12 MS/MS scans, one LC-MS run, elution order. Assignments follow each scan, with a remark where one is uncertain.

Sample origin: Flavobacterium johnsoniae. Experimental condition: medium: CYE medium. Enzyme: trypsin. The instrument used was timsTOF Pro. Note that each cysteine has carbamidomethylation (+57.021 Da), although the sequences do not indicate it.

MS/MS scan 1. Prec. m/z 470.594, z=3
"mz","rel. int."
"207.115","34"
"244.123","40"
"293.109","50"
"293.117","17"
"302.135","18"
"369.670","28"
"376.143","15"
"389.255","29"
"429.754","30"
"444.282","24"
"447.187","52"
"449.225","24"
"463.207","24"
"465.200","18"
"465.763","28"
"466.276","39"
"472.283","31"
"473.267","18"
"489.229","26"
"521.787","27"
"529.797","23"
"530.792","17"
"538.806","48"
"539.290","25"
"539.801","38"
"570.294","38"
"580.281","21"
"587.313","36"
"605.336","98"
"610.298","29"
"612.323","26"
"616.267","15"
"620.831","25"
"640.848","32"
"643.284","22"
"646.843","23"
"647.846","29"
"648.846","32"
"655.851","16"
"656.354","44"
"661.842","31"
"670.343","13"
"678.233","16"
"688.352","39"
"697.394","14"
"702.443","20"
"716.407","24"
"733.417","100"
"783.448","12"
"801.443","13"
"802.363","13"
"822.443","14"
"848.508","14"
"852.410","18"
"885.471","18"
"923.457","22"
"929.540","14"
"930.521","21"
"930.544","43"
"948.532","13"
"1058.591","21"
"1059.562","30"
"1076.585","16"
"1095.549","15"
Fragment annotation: 389.26: y3 +KNK; 605.34: y5 +TD; 733.42: y6 +K; 1076.59: y9 +ETL; 538.81: y9++; 655.85: y11++ +AY; 587.31: y5-H2O; 716.41: y6-NH3; 929.54: y8-H2O; 930.52: y8-NH3; 465.76: y8-NH3++; 1058.59: y9-H2O; 1059.56: y9-NH3; 529.80: y9-H2O++; 646.84: y11-H2O++; 444.28: int(TLKT); 465.20: int(AYET); 472.28: int(ETLK)
Candidates, best first:
1. VAYETLKTDKNK, 90%
Theoretical neutral mass: 1408.7562 Da | From protein: YceI-like domain-containing protein (SAMN05444388_101123, A0A1M5FVS6) | Neutral mass: 1408.760 Da | Residues whose order the peaks leave open: A2-Y3, E4-L6, T8-D9, K10-K12

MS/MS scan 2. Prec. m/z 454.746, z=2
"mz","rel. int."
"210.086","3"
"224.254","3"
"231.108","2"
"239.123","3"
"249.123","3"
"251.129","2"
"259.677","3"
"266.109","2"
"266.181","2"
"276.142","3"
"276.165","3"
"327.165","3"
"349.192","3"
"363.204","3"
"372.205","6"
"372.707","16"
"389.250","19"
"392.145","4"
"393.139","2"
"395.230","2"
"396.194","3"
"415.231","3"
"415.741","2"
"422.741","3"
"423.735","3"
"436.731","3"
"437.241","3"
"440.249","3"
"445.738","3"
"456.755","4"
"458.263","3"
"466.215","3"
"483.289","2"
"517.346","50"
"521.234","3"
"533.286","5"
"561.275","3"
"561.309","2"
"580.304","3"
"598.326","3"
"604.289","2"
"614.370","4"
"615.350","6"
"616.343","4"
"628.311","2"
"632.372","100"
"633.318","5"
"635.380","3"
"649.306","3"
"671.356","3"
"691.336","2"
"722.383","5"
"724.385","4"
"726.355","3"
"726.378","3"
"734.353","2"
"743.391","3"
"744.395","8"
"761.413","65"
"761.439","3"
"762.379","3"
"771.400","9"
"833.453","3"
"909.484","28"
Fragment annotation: 276.17: y2 +TR; 389.25: y3 +I; 517.35: y4 +K; 632.37: y5 +D; 761.41: y6 +E; 392.15: b3 +FED; 633.32: b5 +KI; 615.35: y5-NH3; 744.40: y6-NH3; 372.21: y6-H2O++; 249.12: a2; 445.74: precursor-H2O++; 458.26: int(DKIT)
Candidates, best first:
1. FEDKITR, 98%
Theoretical neutral mass: 907.4763 Da | Neutral mass: 907.477 Da | Residues whose order the peaks leave open: T6-R7

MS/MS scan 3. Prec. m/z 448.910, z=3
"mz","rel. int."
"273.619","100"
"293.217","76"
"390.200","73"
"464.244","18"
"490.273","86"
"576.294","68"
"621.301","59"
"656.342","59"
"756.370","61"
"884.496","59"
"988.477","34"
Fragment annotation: 390.20: y3 +NEK; 576.29: y5 +SV; 656.34: b6
Candidates, best first:
1. ALKDNNISVNEK, 90%
Theoretical neutral mass: 1343.7045 Da | From protein: Transcriptional regulator, LacI family (Fjoh_1615, A5FJH4) | Neutral mass: 1343.708 Da | Residues whose order the peaks leave open: A1-N6, S8-V9, N10-K12

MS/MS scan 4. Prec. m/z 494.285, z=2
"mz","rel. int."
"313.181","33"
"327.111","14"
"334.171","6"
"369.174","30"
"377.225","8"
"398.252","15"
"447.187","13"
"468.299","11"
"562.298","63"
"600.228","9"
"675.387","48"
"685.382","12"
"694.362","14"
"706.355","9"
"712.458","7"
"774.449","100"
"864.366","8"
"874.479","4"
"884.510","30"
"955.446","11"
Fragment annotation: 377.23: y3 +MVK; 562.30: y5 +GQ; 675.39: y6 +L; 774.45: y7 +V; 313.18: b3 +NVV
Candidates, best first:
1. NVVLGQMVK, 99%
Theoretical neutral mass: 986.5583 Da | Neutral mass: 986.555 Da | Residues whose order the peaks leave open: N1-V2, G5-Q6, M7-K9

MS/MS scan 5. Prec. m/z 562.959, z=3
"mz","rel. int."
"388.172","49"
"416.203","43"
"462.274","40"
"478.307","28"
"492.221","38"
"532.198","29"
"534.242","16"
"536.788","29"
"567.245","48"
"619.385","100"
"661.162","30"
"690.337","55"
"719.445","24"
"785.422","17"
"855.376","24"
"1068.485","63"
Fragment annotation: 492.22: y4; 855.38: y7 +DTF; 1068.49: y9 +VN; 619.39: b5
Candidates, best first:
1. KITYLVNDTFDTEK, 60%
2. something else, 40%
Neutral mass: 1685.855 Da

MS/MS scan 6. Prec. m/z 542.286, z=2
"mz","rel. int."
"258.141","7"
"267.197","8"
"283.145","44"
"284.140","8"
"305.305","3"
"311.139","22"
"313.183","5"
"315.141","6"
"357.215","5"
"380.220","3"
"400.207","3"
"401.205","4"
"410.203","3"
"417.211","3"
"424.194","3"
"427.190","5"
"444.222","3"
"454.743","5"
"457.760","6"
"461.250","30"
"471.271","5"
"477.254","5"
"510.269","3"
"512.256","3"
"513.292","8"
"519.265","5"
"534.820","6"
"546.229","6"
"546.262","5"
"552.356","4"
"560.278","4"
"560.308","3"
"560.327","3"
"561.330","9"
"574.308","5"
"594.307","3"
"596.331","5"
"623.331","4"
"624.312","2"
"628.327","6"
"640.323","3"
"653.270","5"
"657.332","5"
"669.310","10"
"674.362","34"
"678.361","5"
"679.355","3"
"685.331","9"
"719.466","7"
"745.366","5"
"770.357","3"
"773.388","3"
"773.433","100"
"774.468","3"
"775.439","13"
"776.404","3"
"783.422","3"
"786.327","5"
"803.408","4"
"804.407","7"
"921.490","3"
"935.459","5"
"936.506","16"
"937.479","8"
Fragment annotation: 461.25: y3 +WQK; 560.33: y4 +V; 674.36: y5 +N; 773.43: y6 +V; 936.51: y7 +Y; 311.14: b2 +FY; 410.20: b3 +V; 258.14: y2-NH3; 444.22: y3-NH3; 657.33: y5-NH3; 283.15: a2
Candidates, best first:
1. FYVNVWQK, 99%
Theoretical neutral mass: 1082.5549 Da | From protein: Glutamine cyclotransferase (BKM63_22030, A0A1J7CDB0) | Neutral mass: 1082.557 Da | Residues whose order the peaks leave open: W6-K8

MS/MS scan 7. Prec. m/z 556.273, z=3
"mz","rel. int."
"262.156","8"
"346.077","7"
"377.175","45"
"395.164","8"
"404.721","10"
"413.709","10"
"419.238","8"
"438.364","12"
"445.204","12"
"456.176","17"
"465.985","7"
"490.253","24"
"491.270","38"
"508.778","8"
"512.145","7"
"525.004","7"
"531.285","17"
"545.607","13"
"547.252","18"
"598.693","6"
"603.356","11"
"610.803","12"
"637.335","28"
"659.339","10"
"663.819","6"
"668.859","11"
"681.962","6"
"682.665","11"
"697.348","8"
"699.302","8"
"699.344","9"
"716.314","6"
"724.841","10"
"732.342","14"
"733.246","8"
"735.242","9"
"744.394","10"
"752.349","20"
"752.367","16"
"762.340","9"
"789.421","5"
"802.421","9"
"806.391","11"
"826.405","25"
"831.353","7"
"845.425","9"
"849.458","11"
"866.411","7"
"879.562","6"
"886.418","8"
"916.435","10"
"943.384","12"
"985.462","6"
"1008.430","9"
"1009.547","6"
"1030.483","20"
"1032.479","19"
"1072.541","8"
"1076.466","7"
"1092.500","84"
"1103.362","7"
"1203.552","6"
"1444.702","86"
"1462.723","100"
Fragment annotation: 262.16: y2 +SR; 377.18: y3 +D; 490.25: y4 +L; 637.34: y5 +F; 752.35: y6 +D; 866.41: y7 +N; 1092.50: y9 +PE; 610.80: y10++ +K; 1462.72: y12 +EL; 1030.48: b9; 1203.55: y10-NH3; 1444.70: y12-H2O; 456.18: int(PEND)
Candidates, best first:
1. GFELKPENDFLDSR, 99%
Theoretical neutral mass: 1665.7999 Da | From protein: Homogentisate 1,2-dioxygenase (SAMN05444388_10987, A0A1M5S2T9) | Neutral mass: 1665.797 Da | Residues whose order the peaks leave open: G1-F2, E3-L4, P6-E7, S13-R14

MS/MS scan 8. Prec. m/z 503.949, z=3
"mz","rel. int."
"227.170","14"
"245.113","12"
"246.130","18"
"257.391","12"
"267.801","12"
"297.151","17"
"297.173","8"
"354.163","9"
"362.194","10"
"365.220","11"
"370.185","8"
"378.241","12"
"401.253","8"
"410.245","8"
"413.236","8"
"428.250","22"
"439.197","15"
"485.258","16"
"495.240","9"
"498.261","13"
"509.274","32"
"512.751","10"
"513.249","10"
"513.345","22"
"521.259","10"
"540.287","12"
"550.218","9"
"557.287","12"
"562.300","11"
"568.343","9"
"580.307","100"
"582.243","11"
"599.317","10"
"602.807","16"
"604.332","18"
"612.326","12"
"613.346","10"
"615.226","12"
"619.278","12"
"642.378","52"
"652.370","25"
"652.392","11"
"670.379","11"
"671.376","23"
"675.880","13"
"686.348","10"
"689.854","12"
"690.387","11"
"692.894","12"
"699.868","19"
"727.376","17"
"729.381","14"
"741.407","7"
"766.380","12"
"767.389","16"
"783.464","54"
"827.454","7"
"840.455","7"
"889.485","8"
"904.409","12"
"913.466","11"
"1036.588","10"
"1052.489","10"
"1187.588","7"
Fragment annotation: 509.27: y4; 580.31: y5 +A; 727.38: y6 +F; 840.46: y7 +L; 485.26: y8++ +E; 428.25: b4; 670.38: b6 +LE; 783.46: b7 +L; 246.13: y4-H2O++; 562.30: y5-H2O; 410.25: b4-H2O; 652.37: b6-H2O
Candidates, best first:
1. LGKELELFAFSQK, 99%
Theoretical neutral mass: 1508.8239 Da | From protein: Threonine--tRNA ligase (thrS, A5FP01) | Neutral mass: 1508.825 Da | Residues whose order the peaks leave open: L1-E4, F10-K13

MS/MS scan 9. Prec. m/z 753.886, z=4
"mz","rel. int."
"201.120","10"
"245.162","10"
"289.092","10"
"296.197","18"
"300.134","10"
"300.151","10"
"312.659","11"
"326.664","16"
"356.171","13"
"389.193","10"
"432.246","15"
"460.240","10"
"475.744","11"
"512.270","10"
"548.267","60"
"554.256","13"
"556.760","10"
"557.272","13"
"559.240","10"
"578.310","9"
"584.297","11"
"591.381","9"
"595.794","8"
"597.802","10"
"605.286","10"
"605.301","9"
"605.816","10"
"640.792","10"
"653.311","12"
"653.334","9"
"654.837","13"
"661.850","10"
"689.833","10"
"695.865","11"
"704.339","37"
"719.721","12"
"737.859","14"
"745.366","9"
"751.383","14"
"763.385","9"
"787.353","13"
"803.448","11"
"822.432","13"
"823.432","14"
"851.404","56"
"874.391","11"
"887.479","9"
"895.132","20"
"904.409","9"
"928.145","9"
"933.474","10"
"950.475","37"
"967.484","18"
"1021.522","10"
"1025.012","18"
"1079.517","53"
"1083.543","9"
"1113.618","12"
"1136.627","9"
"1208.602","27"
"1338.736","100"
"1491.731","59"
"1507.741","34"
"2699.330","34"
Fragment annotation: 704.34: y6; 851.40: y7 +F; 950.48: y8 +V; 475.74: y8++; 1079.52: y9 +E; 689.83: y12++ +NGQ; 1491.73: y13 +I; 2699.33: y25; 933.47: y26+++ +V; 300.15: y5-H2O++; 737.86: y13-NH3++; 296.20: b3-H2O; 695.87: b14-H2O++; 300.13: int(NGQ)
Candidates, best first:
1. LTVPGNHFVVASGELINGQEVFSADHFK, 90%
Theoretical neutral mass: 3011.5141 Da | From protein: Peptidase M1 membrane alanine aminopeptidase domain-containing protein (SAMN05444388_104142, A0A1M5MDU4) | Neutral mass: 3011.515 Da | Residues whose order the peaks leave open: L1-T2, P4-L15, N17-Q19, S23-K28

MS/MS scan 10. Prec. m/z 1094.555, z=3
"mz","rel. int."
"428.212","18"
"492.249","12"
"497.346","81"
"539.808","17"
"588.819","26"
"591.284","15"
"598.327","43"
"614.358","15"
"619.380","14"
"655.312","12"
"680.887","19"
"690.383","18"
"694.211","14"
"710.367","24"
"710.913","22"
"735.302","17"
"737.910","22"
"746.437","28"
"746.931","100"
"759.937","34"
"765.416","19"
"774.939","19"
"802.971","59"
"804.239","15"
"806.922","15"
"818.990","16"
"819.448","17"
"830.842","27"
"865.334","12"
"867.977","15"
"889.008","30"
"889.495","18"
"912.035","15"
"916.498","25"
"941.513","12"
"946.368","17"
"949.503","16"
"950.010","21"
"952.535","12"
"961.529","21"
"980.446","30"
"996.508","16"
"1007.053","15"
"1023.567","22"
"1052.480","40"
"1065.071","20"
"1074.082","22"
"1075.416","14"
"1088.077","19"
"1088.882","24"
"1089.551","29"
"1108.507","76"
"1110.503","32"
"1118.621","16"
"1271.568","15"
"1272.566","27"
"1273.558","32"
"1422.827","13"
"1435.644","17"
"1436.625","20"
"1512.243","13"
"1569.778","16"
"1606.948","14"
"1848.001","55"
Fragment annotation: 980.45: y8; 1108.51: y10 +GA; 1271.57: y11 +Y; 497.35: b5; 710.91: b14++; 746.44: b15++ +A; 802.97: b16++ +I; 889.01: b18++ +GD; 492.25: y4-H2O; 830.84: y15-NH3++; 588.82: b12-H2O++; 737.91: b15-NH3++; 1088.88: precursor-NH3+++
Candidates, best first:
1. KALAIDPQNATALLAIGDAYYGANNQNEAYK, 90%
Theoretical neutral mass: 3280.6364 Da | From protein: Tetratricopeptide repeat-containing protein (SAMN05444388_1117, A0A1M5T6F1) | Neutral mass: 3280.643 Da | Residues whose order the peaks leave open: K1-I5, D6-L14, G17-D18, A19-Y20, G22-A23, N24-K31

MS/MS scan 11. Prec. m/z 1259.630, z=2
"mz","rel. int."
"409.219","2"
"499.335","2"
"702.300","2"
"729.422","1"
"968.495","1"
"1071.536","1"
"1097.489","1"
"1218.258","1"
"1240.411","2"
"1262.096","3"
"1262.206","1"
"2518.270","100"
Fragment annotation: 499.34: y4; 729.42: y6 +TE; 2518.27: precursor
Candidates, best first:
1. FFEYNQATVLSAVDGFTEPVKR, 60%
2. something else, 40%
Neutral mass: 2517.245 Da

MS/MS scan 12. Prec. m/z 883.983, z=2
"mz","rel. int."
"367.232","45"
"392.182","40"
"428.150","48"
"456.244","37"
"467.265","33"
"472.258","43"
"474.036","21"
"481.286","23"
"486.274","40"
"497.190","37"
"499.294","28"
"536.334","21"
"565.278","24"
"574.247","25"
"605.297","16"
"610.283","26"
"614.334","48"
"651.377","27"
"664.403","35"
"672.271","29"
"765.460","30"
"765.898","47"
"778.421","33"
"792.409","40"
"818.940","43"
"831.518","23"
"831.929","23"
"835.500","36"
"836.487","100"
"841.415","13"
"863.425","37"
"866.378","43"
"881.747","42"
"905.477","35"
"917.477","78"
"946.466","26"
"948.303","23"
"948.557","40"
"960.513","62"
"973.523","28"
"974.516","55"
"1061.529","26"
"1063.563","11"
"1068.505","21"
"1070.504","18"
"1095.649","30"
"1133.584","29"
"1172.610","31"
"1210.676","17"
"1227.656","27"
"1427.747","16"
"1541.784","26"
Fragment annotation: 536.33: y4; 651.38: y5 +D; 835.50: y7 +AI; 1095.65: y9 +FL; 1210.68: y10 +D; 456.24: b4; 818.94: y14-NH3++
Candidates, best first:
1. ILNDTDFLAIDYLLK, 90%
Theoretical neutral mass: 1765.9502 Da | From protein: Uncharacterized protein (SAMN05444388_101456, A0A1M5GKI6) | Neutral mass: 1765.951 Da | Residues whose order the peaks leave open: I1-D4, F7-L8, A9-I10, Y12-K15